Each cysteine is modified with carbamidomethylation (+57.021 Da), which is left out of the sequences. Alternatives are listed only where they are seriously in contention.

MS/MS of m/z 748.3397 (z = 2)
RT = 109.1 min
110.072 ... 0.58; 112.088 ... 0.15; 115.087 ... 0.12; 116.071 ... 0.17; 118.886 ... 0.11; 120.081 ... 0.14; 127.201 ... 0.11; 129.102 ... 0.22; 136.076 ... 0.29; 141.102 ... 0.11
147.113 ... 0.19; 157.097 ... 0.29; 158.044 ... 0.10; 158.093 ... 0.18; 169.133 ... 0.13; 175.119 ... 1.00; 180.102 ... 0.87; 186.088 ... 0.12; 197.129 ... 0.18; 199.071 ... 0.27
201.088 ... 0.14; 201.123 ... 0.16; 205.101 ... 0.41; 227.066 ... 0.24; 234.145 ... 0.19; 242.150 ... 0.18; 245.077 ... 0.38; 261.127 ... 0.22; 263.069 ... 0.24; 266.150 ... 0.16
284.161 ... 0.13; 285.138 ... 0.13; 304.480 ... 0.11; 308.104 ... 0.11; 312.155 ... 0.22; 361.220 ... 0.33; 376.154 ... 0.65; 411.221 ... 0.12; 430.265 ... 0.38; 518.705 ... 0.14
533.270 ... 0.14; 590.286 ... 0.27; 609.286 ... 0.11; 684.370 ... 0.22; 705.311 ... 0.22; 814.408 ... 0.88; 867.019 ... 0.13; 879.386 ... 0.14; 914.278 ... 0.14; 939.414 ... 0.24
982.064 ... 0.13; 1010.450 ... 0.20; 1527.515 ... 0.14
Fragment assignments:
| m/z | ion |
|---|---|
| 175.119 | y1 |
| 590.286 | y4 |
| 705.311 | y5 |
| 939.414 | y7 |
| 1010.450 | y8 |
| 245.077 | b2 |
| 158.093 | y1-NH3 |
| 227.066 | b2-H2O |
| 110.072 | Imm-H |
| 112.088 | Imm-R-NH3 |
| 120.081 | Imm-F |
| 136.076 | Imm-Y |
Interpretation: EDLQAAYDHFMR (near certain, 99%)
Organism: Chlamydomonas reinhardtii
Observed mass: 1494.665 Da
Residues whose order the peaks leave open: E1-D2, L3-Q4, A6-Y7, H9-M11

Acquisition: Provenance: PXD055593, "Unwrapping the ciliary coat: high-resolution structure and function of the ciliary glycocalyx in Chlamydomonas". Sample species: Chlamydomonas reinhardtii. Cleavage enzyme: trypsin. Instrument: Q Exactive HF; fragmentation: HCD.